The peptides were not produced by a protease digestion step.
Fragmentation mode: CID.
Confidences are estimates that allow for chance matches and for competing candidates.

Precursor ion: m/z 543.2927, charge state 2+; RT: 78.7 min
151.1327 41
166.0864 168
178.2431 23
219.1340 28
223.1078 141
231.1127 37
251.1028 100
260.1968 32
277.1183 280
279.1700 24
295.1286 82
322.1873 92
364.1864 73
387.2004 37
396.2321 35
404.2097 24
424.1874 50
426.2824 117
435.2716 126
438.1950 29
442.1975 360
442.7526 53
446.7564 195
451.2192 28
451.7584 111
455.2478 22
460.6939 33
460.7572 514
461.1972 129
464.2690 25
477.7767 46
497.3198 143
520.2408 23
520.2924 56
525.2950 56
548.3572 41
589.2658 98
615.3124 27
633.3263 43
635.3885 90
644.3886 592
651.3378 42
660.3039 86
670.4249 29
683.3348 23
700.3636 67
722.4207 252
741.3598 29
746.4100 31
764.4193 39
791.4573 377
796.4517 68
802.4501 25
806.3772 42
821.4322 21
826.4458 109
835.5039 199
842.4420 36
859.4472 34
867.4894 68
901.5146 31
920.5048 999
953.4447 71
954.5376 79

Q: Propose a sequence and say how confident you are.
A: GRIVAFFEF
Match probability: 99%

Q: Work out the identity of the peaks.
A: 166.0864 [y_1] | 295.1286 [y_2] | 442.1975 [y_3] | 589.2658 [y_4] | 660.3039 [y_5] | 426.2824 [b_4] | 497.3198 [b_5] | 644.3886 [b_6] | 791.4573 [b_7] | 396.2321 [b_7(2+)] | 920.5048 [b_8] | 460.7572 [b_8(2+)] | 277.1183 [y_2-H2O] | 424.1874 [y_3-H2O] | 741.3598 [y_6-H2O]
Probably mixed in: SYLSSILRF (2+, m/z 543.30): 251.1028 [b_2] | 322.1873 [y_2] | 364.1864 [b_3] | 435.2716 [y_3] | 451.2192 [b_4] | 548.3572 [y_4] | 635.3885 [y_5] | 651.3378 [b_6] | 722.4207 [y_6] | 764.4193 [b_7] | 835.5039 [y_7]